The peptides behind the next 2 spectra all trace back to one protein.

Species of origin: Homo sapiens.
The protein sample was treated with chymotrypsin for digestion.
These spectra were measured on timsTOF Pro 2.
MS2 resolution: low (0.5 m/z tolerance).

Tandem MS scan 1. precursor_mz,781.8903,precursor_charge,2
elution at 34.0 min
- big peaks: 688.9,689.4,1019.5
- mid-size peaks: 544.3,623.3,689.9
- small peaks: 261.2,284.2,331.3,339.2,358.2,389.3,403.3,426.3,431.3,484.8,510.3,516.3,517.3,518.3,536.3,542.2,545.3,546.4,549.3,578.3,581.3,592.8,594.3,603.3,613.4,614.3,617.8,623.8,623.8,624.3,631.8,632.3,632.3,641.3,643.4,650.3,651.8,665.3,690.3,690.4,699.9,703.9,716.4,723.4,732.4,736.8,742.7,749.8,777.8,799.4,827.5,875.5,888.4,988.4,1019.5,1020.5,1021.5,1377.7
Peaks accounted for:
261.2	y2
284.2	b3
389.3	y3
403.3	a4
431.3	b4
510.3	y9^2
516.3	a5
518.3	y4
544.3	b5
545.3	b5 13C
613.4	a6
623.3	b6-18
632.3	y5-17
641.3	b6
688.9	y12^2
732.4	y13^2
799.4	a8
827.5	b8
1019.5	y9
Possible sequences:
#1 VSPFLPDASMEKEL, 0.99

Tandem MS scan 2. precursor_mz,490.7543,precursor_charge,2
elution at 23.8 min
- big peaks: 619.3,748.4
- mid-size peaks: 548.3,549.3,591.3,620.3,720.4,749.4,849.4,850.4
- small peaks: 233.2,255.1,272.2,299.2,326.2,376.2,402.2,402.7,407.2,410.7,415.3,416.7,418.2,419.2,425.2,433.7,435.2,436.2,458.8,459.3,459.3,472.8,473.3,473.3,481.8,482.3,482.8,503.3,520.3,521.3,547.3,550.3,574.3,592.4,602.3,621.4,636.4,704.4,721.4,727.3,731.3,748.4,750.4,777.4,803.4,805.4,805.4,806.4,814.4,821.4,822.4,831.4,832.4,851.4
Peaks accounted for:
233.2	y2
272.2	b2
407.2	a3
415.3	y4-18
435.2	b3
436.2	b3 13C
481.8	p-18^2
520.3	a4
548.3	b4
591.3	a5
602.3	b5-17
619.3	b5
620.3	b5 13C
720.4	a6
748.4	b6
806.4	y7-18
821.4	a7
831.4	b7-18
849.4	b7
Possible sequences:
#1 RDYIAETL, 0.99

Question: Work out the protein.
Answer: Interphotoreceptor matrix proteoglycan 2 (IMPG2, Q9BZV3).

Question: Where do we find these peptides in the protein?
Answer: RDYIAETL (355-362), VSPFLPDASMEKEL (582-595).

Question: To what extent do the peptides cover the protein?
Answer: In residues: 22 of 1241, or 2%.